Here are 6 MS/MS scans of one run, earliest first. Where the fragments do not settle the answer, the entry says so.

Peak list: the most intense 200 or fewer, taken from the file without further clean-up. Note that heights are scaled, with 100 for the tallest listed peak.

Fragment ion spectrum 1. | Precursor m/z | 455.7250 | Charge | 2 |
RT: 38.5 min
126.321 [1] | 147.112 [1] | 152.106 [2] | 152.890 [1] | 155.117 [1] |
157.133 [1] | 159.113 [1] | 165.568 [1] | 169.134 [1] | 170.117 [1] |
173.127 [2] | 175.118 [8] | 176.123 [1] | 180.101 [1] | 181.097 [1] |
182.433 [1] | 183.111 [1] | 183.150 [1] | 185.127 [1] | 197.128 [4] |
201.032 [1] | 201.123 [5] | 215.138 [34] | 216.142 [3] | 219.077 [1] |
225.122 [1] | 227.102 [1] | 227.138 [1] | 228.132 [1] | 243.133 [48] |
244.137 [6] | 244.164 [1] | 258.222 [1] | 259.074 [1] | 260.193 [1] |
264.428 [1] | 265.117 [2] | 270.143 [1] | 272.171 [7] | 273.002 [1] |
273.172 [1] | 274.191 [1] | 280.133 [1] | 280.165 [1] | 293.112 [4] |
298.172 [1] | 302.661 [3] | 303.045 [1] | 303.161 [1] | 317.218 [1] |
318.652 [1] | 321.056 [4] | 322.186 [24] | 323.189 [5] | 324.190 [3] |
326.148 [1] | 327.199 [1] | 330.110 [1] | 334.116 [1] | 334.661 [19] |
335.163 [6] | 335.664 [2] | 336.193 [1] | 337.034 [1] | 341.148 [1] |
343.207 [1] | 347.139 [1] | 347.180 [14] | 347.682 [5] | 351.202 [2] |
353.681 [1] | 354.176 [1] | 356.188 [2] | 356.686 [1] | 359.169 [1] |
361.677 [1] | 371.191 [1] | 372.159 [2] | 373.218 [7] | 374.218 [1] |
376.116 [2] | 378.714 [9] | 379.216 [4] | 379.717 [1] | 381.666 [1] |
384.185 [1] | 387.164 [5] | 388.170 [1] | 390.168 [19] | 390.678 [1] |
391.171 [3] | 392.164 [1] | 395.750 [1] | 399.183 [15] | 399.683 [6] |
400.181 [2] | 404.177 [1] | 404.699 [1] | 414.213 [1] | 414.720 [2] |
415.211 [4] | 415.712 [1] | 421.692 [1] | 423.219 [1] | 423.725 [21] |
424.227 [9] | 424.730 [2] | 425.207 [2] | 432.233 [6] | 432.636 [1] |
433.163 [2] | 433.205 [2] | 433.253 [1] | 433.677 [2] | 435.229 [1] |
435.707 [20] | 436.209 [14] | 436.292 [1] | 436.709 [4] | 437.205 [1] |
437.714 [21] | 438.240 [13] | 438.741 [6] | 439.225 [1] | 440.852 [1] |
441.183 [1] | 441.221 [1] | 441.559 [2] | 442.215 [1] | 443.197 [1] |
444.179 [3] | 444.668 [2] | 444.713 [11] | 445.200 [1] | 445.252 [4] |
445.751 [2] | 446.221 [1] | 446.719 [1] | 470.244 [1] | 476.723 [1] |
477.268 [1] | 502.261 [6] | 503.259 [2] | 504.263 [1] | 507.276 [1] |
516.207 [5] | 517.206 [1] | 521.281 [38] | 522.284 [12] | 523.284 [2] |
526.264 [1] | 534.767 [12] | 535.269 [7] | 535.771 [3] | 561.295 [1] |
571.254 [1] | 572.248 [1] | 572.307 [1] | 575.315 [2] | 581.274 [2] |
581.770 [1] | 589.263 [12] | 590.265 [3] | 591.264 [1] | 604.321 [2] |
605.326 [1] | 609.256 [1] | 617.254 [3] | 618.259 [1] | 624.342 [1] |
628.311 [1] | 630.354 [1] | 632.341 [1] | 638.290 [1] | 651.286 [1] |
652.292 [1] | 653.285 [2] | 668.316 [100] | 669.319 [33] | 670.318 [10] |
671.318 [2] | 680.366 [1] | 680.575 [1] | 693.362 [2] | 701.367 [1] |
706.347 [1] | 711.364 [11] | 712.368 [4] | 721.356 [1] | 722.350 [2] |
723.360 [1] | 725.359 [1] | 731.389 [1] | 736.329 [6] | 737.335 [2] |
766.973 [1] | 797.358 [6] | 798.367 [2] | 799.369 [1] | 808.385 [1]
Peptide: LEM[Oxidation]AQFR (prob. 0.65)
Assignments:
- y1, 175.118
- y2, 322.186
- y4, 521.281
- y5, 668.316
- y5^2, 334.661
- y6, 797.358
- y6^2, 399.183
- b2, 243.133
- b3, 390.168
- b5, 589.263
- b6, 736.329
- y3-18, 432.233
- y5-64, 604.321
- y5-17, 651.286
- y5-64^2, 302.661
- y5-17^2, 326.148
- b2-18, 225.122
- b3-18, 372.159
- b4-18, 443.197
- b5-18, 571.254
- a2, 215.138
- parent-64^2, 423.725
- M[Oxidation]A internal, 219.077
- M[Oxidation]AQ internal, 347.139
- y1 13C, 176.123
- a2 13C, 216.142
- b2 13C, 244.137
- y5-64^2 13C, 303.161
- y2 13C, 323.189
- y5^2 13C, 335.163
- y5^2 13C2, 335.664
- b3 13C, 391.171
- y6^2 13C, 399.683
- y6^2 13C2, 400.181
- parent-64^2 13C, 424.227
- parent-64^2 13C2, 424.730
- y4 13C, 522.284
- y4 13C2, 523.284
- b5 13C, 590.265
- b5 13C2, 591.264
- y5-64 13C, 605.326
- y5-17 13C, 652.292
- y5 13C, 669.319
- y5 13C2, 670.318
- y5 13C3, 671.318
- b6 13C, 737.335
- y6 13C, 798.367
- y6 13C2, 799.369

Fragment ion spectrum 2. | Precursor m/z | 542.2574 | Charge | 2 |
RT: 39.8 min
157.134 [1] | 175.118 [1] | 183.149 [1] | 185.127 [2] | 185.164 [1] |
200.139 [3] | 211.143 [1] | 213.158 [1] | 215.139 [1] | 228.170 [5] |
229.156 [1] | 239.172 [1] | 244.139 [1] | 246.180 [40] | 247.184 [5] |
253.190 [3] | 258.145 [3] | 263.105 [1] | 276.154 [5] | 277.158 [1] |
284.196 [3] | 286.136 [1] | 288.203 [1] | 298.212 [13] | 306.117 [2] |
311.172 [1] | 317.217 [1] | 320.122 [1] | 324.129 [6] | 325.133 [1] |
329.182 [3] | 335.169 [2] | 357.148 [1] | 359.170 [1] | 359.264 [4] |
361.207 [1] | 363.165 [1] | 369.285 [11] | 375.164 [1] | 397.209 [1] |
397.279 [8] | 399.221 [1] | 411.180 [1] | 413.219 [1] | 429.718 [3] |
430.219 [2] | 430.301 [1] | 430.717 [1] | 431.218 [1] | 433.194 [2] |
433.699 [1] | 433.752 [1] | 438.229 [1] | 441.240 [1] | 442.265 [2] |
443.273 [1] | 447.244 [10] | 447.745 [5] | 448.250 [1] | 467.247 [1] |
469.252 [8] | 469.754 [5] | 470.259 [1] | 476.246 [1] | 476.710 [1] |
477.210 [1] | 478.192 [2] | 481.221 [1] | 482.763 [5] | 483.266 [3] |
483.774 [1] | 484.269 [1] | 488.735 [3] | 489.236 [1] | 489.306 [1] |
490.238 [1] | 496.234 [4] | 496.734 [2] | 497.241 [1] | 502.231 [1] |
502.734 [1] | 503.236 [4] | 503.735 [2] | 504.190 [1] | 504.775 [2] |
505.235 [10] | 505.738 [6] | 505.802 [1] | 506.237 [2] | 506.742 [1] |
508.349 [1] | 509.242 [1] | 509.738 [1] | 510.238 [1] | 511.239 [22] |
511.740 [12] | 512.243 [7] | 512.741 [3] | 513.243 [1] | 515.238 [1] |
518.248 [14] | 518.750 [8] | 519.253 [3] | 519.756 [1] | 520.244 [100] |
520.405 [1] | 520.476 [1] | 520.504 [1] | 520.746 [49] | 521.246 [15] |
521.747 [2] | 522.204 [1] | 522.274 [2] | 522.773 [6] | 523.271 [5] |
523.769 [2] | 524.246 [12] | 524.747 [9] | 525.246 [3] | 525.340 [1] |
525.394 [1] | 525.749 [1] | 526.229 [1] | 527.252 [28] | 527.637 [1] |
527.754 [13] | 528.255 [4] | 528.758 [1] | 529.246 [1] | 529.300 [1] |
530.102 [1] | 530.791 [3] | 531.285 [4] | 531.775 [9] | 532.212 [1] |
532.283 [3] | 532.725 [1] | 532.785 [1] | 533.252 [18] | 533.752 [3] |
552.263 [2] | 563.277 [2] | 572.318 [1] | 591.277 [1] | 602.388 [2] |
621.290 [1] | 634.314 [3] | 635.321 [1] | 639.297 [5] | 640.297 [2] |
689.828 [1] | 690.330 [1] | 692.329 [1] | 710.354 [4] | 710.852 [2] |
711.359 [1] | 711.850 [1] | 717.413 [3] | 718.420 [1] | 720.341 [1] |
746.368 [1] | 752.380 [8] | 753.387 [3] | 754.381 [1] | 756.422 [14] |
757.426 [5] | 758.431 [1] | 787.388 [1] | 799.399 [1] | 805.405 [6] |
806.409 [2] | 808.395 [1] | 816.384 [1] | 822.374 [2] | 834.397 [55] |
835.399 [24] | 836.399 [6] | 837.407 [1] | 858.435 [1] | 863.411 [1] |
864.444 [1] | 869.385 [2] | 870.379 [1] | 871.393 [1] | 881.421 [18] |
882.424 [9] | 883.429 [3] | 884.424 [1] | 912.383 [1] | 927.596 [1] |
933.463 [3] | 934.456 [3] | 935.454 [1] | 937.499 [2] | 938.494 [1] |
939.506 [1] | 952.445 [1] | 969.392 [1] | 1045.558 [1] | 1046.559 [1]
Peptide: unknown

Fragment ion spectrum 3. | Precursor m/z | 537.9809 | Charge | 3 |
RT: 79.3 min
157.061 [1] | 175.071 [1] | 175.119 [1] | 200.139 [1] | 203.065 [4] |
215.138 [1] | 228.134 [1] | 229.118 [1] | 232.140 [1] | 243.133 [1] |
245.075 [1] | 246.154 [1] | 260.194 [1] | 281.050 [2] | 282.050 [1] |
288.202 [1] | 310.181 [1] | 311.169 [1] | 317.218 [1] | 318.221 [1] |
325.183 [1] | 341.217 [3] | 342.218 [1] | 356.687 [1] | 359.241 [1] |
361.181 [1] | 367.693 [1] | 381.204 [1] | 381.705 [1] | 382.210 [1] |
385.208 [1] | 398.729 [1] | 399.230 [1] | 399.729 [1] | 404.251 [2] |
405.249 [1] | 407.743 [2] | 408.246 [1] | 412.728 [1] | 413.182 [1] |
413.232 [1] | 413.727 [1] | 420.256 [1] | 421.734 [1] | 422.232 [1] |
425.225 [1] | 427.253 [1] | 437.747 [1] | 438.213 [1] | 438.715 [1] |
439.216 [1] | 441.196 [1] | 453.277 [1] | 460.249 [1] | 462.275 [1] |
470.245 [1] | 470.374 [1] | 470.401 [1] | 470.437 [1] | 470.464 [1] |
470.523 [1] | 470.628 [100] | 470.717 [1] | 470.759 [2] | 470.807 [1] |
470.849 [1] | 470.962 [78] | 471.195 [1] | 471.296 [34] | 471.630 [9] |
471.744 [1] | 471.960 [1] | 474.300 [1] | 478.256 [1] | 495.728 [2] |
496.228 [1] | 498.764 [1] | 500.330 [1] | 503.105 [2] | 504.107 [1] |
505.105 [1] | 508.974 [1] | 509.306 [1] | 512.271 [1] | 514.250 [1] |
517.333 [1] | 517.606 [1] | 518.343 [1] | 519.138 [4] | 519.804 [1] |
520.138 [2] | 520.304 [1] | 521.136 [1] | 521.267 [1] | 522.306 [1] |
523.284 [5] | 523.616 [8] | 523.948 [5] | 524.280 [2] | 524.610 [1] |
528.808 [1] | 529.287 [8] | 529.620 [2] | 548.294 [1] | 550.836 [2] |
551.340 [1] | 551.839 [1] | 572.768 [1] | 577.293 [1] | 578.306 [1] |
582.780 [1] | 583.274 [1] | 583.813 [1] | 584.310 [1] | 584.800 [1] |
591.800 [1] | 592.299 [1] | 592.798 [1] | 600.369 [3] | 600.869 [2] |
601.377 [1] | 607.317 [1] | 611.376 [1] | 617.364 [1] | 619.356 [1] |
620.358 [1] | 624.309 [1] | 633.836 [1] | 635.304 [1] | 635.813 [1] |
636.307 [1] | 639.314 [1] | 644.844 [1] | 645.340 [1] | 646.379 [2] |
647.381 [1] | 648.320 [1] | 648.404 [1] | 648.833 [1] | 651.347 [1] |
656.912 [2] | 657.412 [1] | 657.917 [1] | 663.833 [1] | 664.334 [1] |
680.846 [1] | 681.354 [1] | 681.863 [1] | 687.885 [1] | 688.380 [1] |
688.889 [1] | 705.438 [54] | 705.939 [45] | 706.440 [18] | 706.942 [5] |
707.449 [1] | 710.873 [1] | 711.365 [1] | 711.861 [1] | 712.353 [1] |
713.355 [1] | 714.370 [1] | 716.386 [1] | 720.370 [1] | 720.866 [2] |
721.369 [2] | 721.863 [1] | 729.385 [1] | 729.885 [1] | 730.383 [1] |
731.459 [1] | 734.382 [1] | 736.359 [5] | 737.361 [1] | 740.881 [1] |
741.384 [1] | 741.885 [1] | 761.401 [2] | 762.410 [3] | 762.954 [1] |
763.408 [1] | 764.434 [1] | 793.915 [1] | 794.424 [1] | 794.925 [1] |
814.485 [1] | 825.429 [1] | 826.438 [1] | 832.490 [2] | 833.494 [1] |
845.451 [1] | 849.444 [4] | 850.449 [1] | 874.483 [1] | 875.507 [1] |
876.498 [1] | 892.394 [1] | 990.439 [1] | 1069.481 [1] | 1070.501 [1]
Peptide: SDPLVTAGVIAAELKK (prob. 0.75)
Assignments:
- y4, 517.333
- y11^2, 550.836
- y12^2, 600.369
- y13^2, 656.912
- y14^2, 705.438
- y14^3, 470.628
- y15^2, 762.954
- y15^3, 508.974
- b2, 203.065
- b5, 512.271
- y13-17^2, 648.404
- a2, 175.071
- AGV internal, 228.134
- AGVI internal, 341.217
- IAAE internal, 385.208
- AGVI internal 13C, 342.218
- y15^3 13C, 509.306
- y11^2 13C, 551.340
- y11^2 13C2, 551.839
- y12^2 13C, 600.869
- y13^2 13C, 657.412
- y13^2 13C2, 657.917
- y14^2 13C, 705.939
- y14^2 13C2, 706.440
- y14^2 13C3, 706.942

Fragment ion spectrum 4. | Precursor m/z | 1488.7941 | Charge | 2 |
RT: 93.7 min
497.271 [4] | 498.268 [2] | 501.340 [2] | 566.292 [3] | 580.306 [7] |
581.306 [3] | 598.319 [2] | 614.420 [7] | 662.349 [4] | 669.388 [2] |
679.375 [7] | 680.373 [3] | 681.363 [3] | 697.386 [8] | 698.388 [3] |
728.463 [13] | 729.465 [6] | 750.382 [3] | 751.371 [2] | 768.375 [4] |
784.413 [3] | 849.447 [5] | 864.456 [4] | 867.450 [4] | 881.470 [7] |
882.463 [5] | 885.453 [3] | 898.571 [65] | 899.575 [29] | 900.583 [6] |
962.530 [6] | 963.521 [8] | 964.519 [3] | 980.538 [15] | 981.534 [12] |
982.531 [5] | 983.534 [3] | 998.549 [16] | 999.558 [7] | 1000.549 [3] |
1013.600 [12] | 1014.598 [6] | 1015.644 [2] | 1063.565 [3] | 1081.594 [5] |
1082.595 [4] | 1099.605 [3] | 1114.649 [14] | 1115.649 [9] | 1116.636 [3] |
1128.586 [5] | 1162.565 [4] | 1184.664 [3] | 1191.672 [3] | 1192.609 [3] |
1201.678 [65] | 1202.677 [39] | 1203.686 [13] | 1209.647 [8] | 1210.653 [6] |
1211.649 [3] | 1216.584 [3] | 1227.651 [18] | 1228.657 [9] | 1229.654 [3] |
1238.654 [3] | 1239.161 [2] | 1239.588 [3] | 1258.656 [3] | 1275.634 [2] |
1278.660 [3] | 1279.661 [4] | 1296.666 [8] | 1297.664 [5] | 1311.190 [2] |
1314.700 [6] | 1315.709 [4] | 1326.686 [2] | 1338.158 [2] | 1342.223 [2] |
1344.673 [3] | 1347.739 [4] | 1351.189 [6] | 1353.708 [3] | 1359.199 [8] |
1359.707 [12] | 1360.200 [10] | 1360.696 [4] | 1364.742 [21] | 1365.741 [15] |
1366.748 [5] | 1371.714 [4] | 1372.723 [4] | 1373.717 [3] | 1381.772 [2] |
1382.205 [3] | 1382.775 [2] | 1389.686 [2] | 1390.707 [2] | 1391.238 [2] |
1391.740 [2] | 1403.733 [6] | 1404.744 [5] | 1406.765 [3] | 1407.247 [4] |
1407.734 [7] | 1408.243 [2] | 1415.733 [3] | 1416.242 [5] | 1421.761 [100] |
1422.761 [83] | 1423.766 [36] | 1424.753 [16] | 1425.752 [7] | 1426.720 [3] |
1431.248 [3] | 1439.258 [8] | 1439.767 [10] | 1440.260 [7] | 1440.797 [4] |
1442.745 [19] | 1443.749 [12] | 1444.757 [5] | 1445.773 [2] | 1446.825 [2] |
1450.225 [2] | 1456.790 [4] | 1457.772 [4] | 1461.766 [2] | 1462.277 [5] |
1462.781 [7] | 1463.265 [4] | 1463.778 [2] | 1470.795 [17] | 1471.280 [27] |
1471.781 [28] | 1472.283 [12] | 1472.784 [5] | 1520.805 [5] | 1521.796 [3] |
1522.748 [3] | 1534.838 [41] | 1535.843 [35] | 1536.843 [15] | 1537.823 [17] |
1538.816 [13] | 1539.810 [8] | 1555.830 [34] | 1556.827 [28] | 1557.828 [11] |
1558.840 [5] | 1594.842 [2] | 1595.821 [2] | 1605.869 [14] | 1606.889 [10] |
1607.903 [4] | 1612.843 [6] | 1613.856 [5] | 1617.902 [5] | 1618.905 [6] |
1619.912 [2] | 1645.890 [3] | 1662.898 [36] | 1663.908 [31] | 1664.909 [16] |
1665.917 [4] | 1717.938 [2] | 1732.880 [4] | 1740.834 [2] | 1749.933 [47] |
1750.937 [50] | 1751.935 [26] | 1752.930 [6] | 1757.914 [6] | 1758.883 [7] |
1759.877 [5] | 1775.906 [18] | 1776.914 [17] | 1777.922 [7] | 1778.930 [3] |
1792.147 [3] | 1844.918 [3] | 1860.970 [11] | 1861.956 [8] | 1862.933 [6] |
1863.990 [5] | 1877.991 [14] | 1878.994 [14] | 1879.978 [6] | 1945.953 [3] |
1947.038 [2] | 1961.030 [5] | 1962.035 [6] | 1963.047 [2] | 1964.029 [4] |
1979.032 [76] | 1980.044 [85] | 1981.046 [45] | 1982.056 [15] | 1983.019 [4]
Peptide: unknown

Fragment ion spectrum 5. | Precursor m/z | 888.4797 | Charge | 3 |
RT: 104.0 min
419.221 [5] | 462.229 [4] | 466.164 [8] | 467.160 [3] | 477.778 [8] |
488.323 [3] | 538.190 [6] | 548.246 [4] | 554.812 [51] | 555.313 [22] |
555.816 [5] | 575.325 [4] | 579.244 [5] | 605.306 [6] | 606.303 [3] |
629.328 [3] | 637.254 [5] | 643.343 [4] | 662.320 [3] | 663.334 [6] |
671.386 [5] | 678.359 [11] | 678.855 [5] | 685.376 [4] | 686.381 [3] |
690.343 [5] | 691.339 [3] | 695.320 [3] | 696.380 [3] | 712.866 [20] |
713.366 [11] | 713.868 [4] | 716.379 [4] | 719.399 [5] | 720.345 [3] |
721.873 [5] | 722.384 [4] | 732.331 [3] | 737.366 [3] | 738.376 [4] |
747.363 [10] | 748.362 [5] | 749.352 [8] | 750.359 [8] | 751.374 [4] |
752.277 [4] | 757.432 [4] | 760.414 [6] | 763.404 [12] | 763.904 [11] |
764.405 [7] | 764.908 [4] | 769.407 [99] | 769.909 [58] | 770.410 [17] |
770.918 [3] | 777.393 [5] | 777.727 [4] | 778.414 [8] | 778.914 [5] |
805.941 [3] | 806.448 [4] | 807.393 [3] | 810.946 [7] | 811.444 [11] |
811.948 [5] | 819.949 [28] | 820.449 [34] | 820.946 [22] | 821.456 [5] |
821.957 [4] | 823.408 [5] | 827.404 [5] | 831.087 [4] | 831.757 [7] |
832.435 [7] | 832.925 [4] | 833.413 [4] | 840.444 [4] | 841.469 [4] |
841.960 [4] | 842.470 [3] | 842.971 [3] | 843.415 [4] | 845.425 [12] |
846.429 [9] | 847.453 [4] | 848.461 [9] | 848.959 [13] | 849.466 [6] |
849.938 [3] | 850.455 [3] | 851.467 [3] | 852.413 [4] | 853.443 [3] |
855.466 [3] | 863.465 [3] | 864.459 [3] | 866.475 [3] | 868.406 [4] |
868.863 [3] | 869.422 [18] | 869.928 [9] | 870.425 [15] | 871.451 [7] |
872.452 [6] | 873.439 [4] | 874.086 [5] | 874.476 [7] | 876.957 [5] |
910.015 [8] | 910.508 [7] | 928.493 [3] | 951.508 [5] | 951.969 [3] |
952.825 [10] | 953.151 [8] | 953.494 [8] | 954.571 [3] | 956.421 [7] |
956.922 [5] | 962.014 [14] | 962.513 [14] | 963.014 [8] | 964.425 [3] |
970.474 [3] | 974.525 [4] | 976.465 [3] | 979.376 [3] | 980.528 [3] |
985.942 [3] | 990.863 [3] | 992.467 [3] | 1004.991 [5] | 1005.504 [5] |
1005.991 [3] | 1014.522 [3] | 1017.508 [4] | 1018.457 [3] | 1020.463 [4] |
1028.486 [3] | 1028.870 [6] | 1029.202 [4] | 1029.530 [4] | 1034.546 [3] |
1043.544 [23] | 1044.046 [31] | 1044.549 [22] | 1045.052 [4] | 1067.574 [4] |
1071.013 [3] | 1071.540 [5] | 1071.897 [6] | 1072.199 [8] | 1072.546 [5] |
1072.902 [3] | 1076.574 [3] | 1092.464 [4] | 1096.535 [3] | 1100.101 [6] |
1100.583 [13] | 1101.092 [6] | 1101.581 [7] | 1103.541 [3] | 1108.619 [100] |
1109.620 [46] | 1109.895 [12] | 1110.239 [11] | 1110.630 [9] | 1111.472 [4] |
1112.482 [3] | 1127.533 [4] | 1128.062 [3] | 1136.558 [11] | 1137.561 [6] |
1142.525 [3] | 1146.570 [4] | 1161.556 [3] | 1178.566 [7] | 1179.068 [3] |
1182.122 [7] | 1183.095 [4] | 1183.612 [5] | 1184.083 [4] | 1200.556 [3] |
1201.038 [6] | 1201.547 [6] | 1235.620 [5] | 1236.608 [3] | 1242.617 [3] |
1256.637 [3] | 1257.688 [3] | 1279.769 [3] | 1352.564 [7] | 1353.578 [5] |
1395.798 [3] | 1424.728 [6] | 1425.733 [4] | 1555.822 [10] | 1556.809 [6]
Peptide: TATVETLEPSQVVSIPGPPLLDLMR (prob. 0.60)
Assignments:
- y8^2, 477.778
- y10, 1108.619
- y10^2, 554.812
- y17^2, 910.015
- y18^2, 974.525
- b7, 716.379
- b8, 845.425
- b12, 1256.637
- b15, 1555.822
- b8-18, 827.404
- b14-18, 1424.728
- y10^2 13C, 555.313
- y10^2 13C2, 555.816
- b8 13C, 846.429
- y10 13C, 1109.620
- y10 13C2, 1110.630
- b14-18 13C, 1425.733

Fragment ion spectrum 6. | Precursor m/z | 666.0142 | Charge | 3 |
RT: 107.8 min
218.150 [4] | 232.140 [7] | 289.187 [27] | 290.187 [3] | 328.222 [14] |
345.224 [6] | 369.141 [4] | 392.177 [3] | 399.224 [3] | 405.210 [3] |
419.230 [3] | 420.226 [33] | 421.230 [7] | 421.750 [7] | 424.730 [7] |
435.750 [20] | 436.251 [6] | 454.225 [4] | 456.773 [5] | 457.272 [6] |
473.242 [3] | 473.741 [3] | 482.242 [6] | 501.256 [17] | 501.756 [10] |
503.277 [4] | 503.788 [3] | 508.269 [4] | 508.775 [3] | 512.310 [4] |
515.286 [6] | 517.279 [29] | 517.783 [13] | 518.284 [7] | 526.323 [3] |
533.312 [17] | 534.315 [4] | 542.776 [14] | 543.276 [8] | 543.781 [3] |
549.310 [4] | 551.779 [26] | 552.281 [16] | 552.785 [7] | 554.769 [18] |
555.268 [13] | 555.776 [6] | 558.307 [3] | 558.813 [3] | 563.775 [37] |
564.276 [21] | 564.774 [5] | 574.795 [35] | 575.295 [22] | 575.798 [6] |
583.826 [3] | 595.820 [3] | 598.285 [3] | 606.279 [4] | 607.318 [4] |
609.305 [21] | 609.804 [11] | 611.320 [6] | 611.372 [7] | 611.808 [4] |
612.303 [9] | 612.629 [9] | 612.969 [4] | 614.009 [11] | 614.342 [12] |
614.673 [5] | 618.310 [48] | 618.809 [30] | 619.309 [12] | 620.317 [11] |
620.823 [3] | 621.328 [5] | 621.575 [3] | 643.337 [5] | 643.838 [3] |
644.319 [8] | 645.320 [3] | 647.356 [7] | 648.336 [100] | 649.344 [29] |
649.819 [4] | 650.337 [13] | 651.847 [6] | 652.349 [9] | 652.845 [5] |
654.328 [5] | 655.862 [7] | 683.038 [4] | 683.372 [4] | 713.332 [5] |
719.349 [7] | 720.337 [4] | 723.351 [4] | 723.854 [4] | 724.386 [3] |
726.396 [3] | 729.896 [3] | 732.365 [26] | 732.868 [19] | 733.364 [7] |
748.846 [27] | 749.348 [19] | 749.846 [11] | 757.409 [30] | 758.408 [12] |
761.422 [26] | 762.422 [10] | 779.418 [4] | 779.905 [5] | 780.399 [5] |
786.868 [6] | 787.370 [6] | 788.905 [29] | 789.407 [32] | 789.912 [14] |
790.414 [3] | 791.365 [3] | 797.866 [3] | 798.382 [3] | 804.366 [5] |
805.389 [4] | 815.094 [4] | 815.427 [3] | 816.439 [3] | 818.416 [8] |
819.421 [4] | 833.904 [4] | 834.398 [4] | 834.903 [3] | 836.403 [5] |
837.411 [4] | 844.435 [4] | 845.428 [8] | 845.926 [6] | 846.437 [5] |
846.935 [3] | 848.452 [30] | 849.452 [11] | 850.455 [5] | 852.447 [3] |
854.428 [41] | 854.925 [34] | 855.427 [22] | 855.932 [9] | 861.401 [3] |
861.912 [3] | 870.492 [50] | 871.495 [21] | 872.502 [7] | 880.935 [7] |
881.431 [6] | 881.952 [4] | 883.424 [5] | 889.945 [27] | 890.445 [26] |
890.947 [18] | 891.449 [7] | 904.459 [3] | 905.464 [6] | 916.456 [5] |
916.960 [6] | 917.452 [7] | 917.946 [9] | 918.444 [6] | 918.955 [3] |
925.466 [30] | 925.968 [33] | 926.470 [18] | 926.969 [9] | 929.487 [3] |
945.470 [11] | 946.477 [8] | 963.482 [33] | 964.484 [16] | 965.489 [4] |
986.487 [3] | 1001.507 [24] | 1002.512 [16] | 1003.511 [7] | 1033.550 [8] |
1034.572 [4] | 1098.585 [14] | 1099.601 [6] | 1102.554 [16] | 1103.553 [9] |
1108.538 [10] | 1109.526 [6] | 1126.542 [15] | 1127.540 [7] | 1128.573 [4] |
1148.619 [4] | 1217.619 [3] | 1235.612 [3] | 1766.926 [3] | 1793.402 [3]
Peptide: no peptide assigned

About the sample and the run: Protein cleavage by trypsin. The instrument was LTQ Orbitrap Velos, and the fragmentation method was CID.